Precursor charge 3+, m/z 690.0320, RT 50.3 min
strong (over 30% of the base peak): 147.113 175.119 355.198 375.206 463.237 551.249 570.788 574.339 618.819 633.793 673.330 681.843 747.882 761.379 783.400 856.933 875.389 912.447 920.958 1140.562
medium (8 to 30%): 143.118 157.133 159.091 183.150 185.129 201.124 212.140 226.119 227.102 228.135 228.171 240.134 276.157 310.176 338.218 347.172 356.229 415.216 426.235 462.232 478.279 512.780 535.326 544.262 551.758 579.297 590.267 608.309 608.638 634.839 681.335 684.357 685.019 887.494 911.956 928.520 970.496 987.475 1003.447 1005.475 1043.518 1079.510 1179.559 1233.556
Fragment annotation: 175.119: y1; 226.119: PQ internal; 227.102: PE internal; 228.135: VQ internal; 228.171: b2; 338.218: b3-H2O; 347.172: QFA internal; 355.198: PEK internal; 356.229: b3; 375.206: VQF internal; 426.235: APEK internal; 570.788: y11++; 574.339: b5; 634.839: y12++; 684.357: p-NH3+++; 747.882: y14++; 761.379: y7; 783.400: y15++; 856.933: y16++; 911.956: y17-H2O++; 912.447: y17-NH3++; 920.958: y17++; 928.520: b8; 970.496: y18++; 1043.518: y10; 1140.562: y11
Top candidate: KVQFAPEKPGPQPSAETTR (99%)
Modifications: none | Calculated monoisotopic mass: 2067.0749 Da | Error: -0.4 ppm | Backbone bonds with an ion: 10 of 18 | From protein: Beta-arrestin-2 (ARRB2, P32121) | Organism: Homo sapiens | Measured neutral mass: 2067.074 Da

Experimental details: Species in the dataset: Homo sapiens and Mus musculus. The proteins underwent trypsin digestion. Mass spectrometer: Q Exactive.